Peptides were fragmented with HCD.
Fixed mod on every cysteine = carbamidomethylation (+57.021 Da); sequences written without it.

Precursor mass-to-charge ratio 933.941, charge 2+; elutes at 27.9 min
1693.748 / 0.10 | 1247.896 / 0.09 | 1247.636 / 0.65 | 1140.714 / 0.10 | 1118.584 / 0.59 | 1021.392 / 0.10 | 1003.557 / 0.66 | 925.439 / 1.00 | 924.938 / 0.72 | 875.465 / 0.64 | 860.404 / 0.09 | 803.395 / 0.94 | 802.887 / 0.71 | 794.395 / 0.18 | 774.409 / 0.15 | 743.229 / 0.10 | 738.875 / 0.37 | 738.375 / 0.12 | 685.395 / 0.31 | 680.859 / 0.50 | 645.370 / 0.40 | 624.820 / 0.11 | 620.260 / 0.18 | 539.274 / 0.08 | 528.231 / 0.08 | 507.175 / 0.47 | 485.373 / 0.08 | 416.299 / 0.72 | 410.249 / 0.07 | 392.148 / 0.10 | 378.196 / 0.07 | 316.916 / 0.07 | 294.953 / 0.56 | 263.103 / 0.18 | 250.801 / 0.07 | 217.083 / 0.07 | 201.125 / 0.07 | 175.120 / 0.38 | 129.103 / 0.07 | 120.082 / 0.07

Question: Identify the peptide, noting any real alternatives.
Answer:
- FDEDLEDKTENDKIR: almost certain

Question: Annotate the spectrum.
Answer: 120.082 immonium F, 175.120 y1, 263.103 b2, 392.148 b3, 416.299 y3, 507.175 b4, 620.260 b5, 645.370 y5, 680.859 y11(2+), 738.375 y12(2+), 774.409 y6, 802.887 y13(2+), 803.395 y13(2+) 13C, 860.404 y14(2+), 875.465 y7, 924.938 precursor-H2O(2+), 925.439 precursor-NH3(2+), 1003.557 y8, 1118.584 y9, 1247.636 y10

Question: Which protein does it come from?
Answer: Neuronal-specific septin-3 (SEPTIN3, Q9UH03), residues 241 to 255.